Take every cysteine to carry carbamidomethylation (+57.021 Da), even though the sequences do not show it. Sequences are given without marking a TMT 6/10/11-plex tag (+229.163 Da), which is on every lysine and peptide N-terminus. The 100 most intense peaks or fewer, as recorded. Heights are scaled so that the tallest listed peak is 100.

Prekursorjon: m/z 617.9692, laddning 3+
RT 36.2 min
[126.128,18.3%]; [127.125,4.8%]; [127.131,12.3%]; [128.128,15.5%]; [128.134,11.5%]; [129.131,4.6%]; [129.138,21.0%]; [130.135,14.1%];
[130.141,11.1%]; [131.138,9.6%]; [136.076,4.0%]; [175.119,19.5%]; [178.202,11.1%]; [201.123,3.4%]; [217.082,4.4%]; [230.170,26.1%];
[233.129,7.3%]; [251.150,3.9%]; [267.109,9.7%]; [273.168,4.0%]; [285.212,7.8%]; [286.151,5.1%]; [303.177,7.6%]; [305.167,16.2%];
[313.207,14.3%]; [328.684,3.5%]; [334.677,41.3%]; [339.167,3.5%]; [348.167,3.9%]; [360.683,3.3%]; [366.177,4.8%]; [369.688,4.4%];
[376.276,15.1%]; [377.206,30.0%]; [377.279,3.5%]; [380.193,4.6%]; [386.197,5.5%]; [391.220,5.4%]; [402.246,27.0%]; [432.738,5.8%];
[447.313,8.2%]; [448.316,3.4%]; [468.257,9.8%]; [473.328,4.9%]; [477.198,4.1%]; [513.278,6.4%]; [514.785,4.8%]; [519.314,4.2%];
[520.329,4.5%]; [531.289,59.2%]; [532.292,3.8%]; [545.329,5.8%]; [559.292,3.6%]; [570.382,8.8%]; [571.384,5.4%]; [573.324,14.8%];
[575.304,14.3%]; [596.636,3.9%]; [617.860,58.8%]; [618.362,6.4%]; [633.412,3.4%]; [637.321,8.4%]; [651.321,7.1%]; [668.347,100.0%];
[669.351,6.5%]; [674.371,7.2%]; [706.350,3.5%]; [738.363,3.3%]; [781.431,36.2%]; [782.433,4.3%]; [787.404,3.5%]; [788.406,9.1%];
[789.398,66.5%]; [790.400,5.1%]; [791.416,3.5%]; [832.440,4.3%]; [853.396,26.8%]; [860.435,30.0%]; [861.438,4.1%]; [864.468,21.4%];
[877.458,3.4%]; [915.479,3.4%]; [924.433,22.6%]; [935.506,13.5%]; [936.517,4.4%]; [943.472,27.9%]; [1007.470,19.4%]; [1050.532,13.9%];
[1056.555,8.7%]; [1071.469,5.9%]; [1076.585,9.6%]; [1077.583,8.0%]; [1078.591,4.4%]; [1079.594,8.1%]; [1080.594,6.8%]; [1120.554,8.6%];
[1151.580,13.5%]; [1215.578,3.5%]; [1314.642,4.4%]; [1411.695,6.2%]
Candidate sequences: {"M(ox)PYTDAM(ox)IHEVQR": "99%"}
Theoretical neutral mass: 1850.8858 Da
Explained intensity: 70%
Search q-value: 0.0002
Observed mass: 1850.886 Da
Matched peaks:
- 126.128: tag reporter
- 127.125: tag reporter
- 127.131: tag reporter
- 128.128: tag reporter
- 128.134: tag reporter
- 129.131: tag reporter
- 129.138: tag reporter
- 130.135: tag reporter
- 130.141: tag reporter
- 131.138: tag reporter
- 136.076: imm Y
- 175.119: y1
- 217.082: int. TD
- 230.170: cleaved tag
- 251.150: int. IH
- 267.109: int. HE
- 286.151: y2-NH3
- 303.177: y2
- 334.677: y5^2
- 348.167: int. HEV-H2O
- 366.177: int. HEV
- 377.206: b1
- 380.193: int. IHE
- 391.220: y6^2
- 402.246: y3
- 477.198: int. PYTD
- 513.278: y4-H2O
- 531.289: y4
- 532.292: y4 isotope
- 573.324: b3-CH4SO
- 596.636: precursor-CH4SO^3
- 637.321: b3
- 651.321: y5-NH3
- 668.347: y5
- 669.351: y5 isotope
- 674.371: b4-CH4SO
- 738.363: b4
- 781.431: y6
- 782.433: y6 isotope
- 789.398: b5-CH4SO
- 790.400: b5-CH4SO isotope
- 853.396: b5
- 860.435: b6-CH4SO
- 861.438: b6-CH4SO isotope
- 864.468: y7-CH4SO
- 924.433: b6
- 935.506: y8-CH4SO
- 936.517: y8-CH4SO isotope
- 1007.470: b7-CH4SO
- 1050.532: y9-CH4SO
- 1071.469: b7
- 1120.554: b8-CH4SO
- 1151.580: y10-CH4SO
- 1215.578: y10
- 1314.642: y11-CH4SO
- 1411.695: y12-CH4SO

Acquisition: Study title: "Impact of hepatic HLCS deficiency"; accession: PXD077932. The sample is from Mus musculus. Conditions of this sample: run type: fraction series; material: liver; genotype: Hlcs floxed; time: 24 h fasted; tmt mix: eGFP-injected control and iCre-injected Hlcs liver knockout; fraction: 24. Cleaved with trypsin. Fragmentation by HCD; spectra measured on Orbitrap Fusion Lumos.